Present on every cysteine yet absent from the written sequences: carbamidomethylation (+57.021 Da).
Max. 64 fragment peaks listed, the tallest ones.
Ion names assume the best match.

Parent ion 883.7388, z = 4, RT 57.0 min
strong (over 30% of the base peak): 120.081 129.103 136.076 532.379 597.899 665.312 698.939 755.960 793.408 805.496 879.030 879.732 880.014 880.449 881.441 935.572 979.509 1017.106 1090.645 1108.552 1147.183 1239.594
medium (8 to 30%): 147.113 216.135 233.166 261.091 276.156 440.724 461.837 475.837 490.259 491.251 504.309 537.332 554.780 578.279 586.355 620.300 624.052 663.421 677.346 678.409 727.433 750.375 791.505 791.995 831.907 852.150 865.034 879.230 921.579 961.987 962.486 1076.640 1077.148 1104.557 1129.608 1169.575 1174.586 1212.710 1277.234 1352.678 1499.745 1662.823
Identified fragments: 147.113 [y1+ +K], 276.156 [y2+ +E], 491.251 [y4+ +SQ], 578.279 [y5+ +S], 665.312 [y6+ +S], 793.408 [y7+ +K], 880.449 [y8+ +S], 440.724 [y8++], 979.509 [y9+ +V], 490.259 [y9++], 1108.552 [y10+ +E], 554.780 [y10++], 1239.594 [y11+ +M], 620.300 [y11++], 1352.678 [y12+ +I], 1499.745 [y13+ +F], 750.375 [y13++], 1662.823 [y14+ +Y], 831.907 [y14++], 961.987 [y16++ +FI], 1169.575 [y20++], 475.837 [b8++], 532.379 [b9++ +L], 597.899 [b10++ +M], 663.421 [b11++ +M], 698.939 [b12++ +A], 755.960 [b13++ +N], 504.309 [b13+++], 805.496 [b14++ +V], 537.332 [b14+++], 879.030 [b15++ +F], 586.355 [b15+++], 935.572 [b16++ +I], 624.052 [b16+++], 1017.106 [b17++ +Y], 678.409 [b17+++], 1090.645 [b18++ +F], 727.433 [b18+++], 1147.183 [b19++ +I], 1212.710 [b20++ +M], 1277.234 [b21++ +E], 129.103 [y1-H2O+], 962.486 [y9-NH3+], 879.230 [precursor-H2O++++], 216.135 [internal SK], 261.091 [internal ME], 120.081 [immonium F], 136.076 [immonium Y]
Peptide: RRIKLLGILMMANVFIYFIMEVSKSSSQEK
Probability: 99%
Chemical formula: C160H267N41O42S3
Matched intensity: 83%
Bonds covered: 21 of 29
From protein: N-acetyllactosaminide beta-1,3-N-acetylglucosaminyltransferase 2 (B3GNT2, Q9NY97)
Residues: 6-35
Order not shown by the fragments: R1-I8, S27-Q28

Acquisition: Biological source: Homo sapiens. The digestion used trypsin. Fragmentation technique: HCD.